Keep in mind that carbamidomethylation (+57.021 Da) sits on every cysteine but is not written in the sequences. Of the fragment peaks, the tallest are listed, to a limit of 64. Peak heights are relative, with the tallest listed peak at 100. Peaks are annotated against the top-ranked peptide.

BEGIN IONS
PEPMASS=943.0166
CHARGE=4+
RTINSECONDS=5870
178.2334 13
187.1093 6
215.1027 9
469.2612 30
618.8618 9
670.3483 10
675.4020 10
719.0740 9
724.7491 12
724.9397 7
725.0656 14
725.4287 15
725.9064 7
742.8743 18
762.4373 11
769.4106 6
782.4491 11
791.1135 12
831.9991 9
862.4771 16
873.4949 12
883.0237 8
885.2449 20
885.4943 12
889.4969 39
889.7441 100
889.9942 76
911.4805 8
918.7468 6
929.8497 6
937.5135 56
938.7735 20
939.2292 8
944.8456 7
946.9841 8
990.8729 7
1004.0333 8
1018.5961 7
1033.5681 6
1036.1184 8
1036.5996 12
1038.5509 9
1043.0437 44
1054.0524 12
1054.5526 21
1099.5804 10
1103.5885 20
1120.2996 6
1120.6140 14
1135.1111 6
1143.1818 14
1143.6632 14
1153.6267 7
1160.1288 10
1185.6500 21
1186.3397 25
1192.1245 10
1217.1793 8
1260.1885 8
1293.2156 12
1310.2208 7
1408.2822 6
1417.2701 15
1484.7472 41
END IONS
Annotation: y6 = 670.3483, y7 = 769.4106, y9 = 937.5135, y9^2 = 469.2612, y10 = 1038.5509, y14 = 1484.7472, y14^2 = 742.8743, y18^2 = 946.9841, y20^2 = 1054.0524, y21^2 = 1103.5885, y22^2 = 1160.1288, y24^2 = 1260.1885, y33^3 = 1185.6500, y33^4 = 889.4969, b2 = 215.1027, b13^2 = 725.9064, b14^2 = 782.4491, b15^2 = 831.9991, b20^3 = 724.7491, b21^3 = 762.4373, b26^3 = 944.8456, b16-H2O^2 = 873.4949, b26-NH3^2 = 1408.2822, a2 = 187.1093, parent-NH3^4 = 938.7735, y33^4+i = 889.7441, y33^4+2i = 889.9942, y20^2+i = 1054.5526
Candidate peptides:
1. VDPVNFKLLSHSLLVTLASHLPSDFTPAVHASLDK, 0.90
Modifications: none; Chemical formula: C173H274N44O50; Precursor mass error: +3.2 ppm; Intensity explained: 59%; Cleavages seen: 12 of 34; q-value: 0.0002; Taxon: Bos taurus; Observed mass: 3768.037 Da; Stretches of unproven order: V1-D2, P3-H11, S12-L13, T16-L17, A18-H20, P22-F25, P27-A28, H30-K35

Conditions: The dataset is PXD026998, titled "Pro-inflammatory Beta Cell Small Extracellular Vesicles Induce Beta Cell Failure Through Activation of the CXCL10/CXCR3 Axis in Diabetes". Source organism: Mus musculus. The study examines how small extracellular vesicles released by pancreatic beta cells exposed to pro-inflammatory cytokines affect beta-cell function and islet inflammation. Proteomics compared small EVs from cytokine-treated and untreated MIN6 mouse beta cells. Sample conditions: strain: MIN6; material: small extracellular vesicles from beta cells. Enzyme: trypsin. Spectra were recorded on Orbitrap Fusion Lumos using HCD fragmentation.